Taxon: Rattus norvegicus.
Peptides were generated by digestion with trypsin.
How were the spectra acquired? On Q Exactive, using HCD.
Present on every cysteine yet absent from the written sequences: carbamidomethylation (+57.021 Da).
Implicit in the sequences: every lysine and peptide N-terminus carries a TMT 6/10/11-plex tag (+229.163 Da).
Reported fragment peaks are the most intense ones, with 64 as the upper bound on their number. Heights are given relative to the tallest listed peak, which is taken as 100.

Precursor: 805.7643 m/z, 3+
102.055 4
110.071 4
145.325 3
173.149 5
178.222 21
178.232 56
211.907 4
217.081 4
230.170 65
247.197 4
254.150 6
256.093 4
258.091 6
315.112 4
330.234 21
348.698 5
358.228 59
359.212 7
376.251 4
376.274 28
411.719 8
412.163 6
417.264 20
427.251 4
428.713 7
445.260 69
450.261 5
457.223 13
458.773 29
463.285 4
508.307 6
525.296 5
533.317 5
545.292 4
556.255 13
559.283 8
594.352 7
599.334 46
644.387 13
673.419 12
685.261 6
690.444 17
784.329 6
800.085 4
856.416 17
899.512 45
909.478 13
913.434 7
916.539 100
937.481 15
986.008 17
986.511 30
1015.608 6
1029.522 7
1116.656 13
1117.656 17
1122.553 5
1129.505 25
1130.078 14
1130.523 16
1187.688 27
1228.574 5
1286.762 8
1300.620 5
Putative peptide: QSPGPCGSEVATVPETGRK [0.99]
Modified residues: only the fixed ones | Chemical formula: C96[13C]8H173N27[15N]2O34S | Theoretical neutral mass: 2414.2630 Da | Precursor error: +3.4 ppm | Share of listed intensity explained: 74% | Backbone bonds with an ion: 13 of 18 | Observed mass: 2414.271 Da
Fragment ions: {"y6": 916.539, "b2": 445.260, "cleaved tag": 230.170, "b1": 358.228, "b4": 599.334, "y6-NH3": 899.512, "y17++ 13C": 986.511, "y6++": 458.773, "y1": 376.274, "y9": 1187.688, "b9": 1129.505, "a1": 330.234, "a2": 417.264, "y4": 690.444, "y17++": 986.008, "y8 13C": 1117.656, "b6": 856.416, "y16++": 937.481, "y8": 1116.656, "y4-NH3": 673.419, "y10": 1286.762, "b7": 913.434, "y18++": 1029.522, "y9++": 594.352, "PC internal": 258.091, "y7": 1015.608, "PGPC internal": 412.163, "y7++": 508.307, "b10": 1228.574, "y6-NH3++": 450.261, "p-NH3+++": 800.085, "b2-H2O": 427.251, "imm(E)": 102.055, "GPC internal": 315.112, "SE internal": 217.081}